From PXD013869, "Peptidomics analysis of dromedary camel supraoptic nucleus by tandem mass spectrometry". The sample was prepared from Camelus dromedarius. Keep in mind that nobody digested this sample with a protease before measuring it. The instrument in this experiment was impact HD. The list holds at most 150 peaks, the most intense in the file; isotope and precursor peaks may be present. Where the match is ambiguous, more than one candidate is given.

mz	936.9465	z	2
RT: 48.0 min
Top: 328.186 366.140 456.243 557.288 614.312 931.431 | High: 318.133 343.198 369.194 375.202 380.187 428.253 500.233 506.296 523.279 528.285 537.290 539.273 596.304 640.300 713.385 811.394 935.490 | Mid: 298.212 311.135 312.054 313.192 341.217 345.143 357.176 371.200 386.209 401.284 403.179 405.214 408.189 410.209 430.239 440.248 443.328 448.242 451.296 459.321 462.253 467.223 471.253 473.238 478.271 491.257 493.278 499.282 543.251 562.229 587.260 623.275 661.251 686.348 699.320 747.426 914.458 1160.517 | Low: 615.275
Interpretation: DVIQTGVDNPGHPYIM[Oxidation]T (almost certain, 98%)
Formula: C81H125N21O28S; Cleavages seen: 9 of 16
What each peak is: 380.187 y3 | 543.251 y4 | 640.300 y5 | 931.431 y8 | 1160.517 y10 | 328.186 b3 | 456.243 b4 | 557.288 b5 | 614.312 b6 | 713.385 b7 | 539.273 b5-H2O | 596.304 b6-H2O | 811.394 b8-NH3 | 428.253 a4 | 341.217 int VIQ | 343.198 int IQT